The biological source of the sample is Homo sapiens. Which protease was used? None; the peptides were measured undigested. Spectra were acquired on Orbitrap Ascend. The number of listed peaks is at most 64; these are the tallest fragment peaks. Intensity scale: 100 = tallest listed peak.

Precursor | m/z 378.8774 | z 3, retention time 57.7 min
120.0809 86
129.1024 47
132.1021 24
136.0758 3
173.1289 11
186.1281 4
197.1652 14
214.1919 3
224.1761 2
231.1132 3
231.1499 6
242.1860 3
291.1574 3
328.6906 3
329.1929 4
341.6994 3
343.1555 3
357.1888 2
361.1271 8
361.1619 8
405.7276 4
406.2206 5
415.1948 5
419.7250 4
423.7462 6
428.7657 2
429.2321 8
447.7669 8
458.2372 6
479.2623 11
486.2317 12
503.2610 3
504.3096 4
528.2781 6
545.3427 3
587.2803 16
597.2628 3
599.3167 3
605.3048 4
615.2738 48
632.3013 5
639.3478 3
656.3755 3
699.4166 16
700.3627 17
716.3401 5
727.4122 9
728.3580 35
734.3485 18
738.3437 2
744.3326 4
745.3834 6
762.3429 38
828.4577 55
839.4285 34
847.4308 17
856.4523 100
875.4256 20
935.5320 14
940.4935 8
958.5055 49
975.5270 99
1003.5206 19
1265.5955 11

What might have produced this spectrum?
KIEERAEFL
Posterior probability: 0.99
Not ruled out: none in contention

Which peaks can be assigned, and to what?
[(120.0809, "immonium F"), (132.1021, "y1"), (214.1919, "a2"), (224.1761, "b2-H2O"), (242.1860, "b2"), (328.6906, "b5 2+"), (357.1888, "internal ERA"), (415.1948, "internal EER"), (419.7250, "b7-H2O 2+"), (486.2317, "internal EERA"), (528.2781, "internal IEER"), (639.3478, "b5-NH3"), (656.3755, "b5"), (699.4166, "a6"), (727.4122, "b6"), (828.4577, "a7"), (839.4285, "b7-NH3"), (856.4523, "b7"), (875.4256, "y7-H2O"), (975.5270, "a8"), (1003.5206, "b8")]

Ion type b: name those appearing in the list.
b2, b5, b6, b7 and b8.

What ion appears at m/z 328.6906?
mz=328.6906; ion=b5 2+; description=the first 5 residues (KIEER), charge 2+

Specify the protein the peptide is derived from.
Caldesmon (CALD1, Q05682), residues 645 to 653.

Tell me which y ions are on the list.
y1.